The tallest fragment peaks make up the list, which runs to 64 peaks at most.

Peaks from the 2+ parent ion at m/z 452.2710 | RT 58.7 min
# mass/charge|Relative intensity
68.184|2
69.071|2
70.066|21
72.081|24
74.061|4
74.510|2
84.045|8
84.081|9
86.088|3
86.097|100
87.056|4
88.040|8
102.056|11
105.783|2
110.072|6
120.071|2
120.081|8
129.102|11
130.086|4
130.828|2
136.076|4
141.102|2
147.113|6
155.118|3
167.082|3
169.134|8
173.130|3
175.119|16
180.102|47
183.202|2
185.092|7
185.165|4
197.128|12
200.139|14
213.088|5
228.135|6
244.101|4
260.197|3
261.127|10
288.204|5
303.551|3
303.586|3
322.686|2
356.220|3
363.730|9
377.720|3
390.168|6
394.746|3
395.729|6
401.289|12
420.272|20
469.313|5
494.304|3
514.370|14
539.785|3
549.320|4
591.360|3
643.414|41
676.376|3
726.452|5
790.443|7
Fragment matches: 84.05 is Imm-E-18; 86.10 is Imm-L/I; 102.06 is Imm-E; 175.12 is y1; 197.13 is b2-64; 261.13 is b2; 288.20 is y2; 356.22 is ELL internal; 363.73 is y6-64^2; 390.17 is b3; 395.73 is y6^2; 401.29 is y3; 420.27 is precursor-64^2; 514.37 is y4; 643.41 is y5; 726.45 is y6-64; 790.44 is y6
Possible identities: {"LM[Oxidation]ELLLR": "99%"}
Calculated monoisotopic mass: 902.5259 Da
Backbone bonds with an ion: 6 of 6
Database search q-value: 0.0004
Protein match: NADPH:adrenodoxin oxidoreductase, mitochondrial (FDXR, P08165)
Residues: 277-283
Organism: Bos taurus
Measured neutral mass: 902.527 Da

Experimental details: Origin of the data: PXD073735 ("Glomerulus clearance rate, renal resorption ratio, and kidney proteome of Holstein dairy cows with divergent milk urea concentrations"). Species sampled: Bos taurus. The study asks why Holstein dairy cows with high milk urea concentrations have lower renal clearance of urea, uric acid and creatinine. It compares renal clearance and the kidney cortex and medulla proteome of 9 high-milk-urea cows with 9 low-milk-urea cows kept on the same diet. The sample: strain: German Holstein; material: kidney cortex and medulla; medium: total mixed ration, 15% crude protein. The proteins were cleaved with trypsin. The instrument used was Q Exactive HF.